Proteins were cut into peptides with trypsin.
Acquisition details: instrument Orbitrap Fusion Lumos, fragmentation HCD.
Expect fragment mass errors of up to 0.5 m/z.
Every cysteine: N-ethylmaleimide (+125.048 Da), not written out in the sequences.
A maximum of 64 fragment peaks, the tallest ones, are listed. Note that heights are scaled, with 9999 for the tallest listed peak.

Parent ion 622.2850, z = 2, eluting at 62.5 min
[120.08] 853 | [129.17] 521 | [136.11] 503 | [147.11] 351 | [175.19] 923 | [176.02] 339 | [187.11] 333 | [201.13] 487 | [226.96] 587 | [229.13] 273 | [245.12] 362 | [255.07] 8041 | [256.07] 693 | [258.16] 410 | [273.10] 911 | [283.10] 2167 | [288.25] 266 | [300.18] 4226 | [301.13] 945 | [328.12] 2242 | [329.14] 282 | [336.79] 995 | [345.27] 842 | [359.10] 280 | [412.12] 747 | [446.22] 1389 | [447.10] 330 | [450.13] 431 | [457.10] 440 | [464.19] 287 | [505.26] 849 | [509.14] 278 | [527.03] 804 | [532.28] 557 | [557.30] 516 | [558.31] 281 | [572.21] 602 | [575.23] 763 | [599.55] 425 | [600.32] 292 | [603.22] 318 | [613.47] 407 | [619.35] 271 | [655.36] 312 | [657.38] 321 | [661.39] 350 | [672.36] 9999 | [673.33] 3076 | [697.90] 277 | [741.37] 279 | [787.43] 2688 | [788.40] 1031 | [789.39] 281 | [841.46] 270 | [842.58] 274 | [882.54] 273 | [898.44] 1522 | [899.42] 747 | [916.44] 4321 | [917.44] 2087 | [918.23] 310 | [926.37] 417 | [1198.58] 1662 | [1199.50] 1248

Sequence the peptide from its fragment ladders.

Precursor m/z = 622.2850, charge = 2+, neutral mass = 1242.555 Da.

From a start of water plus a proton (19.018), the y ions read from the C-terminal end:
y1 175.19: +156.17 = R
y2 288.25: +113.06 = L/I
y3 345.27: +57.02 = G
y4 446.22: +100.95 = T
y5 575.23: +129.01 = E
y6 672.36: +97.13 = P
y7 787.43: +115.07 = D
y8 916.44: +129.01 = E
Remainder from the last y ion to MH+: 327.12 = possibly C(+125.05) + V (order not shown)

b series, reading in from the N-terminus, initial value a proton (1.007):
b2 328.12: +327.11 = possibly C(+125.05) + V (order not shown)
b3 457.10: +128.98 = E
b4 572.21: +115.11 = D

These singly charged ions give only part of the sequence: <gap 327.11>EDPETGLR. L stands for leucine or isoleucine, which have the same mass.

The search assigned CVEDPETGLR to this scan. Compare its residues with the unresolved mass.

C[Nethylmaleimide]V accounts for the 327.11 gap (calc. 327.125).
The whole peptide comes to 1242.555 Da, against 1242.555 measured.

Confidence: 0.99
Peak annotations: y6 at 672.36; y8 at 916.44; a2 at 300.18; y6 isotope at 673.33; y7 at 787.43; b2 at 328.12; y8 isotope at 917.44; y8-H2O at 898.44; y4 at 446.22; y7 isotope at 788.40; y6 2+ at 336.79; y1 at 175.19; y3 at 345.27; y5 at 575.23; b4 at 572.21; y5-H2O at 557.30; a1 at 201.13; b3 at 457.10; p-H2O 2+ at 613.47; y4 isotope at 447.10; y6-NH3 at 655.36; y2 at 288.25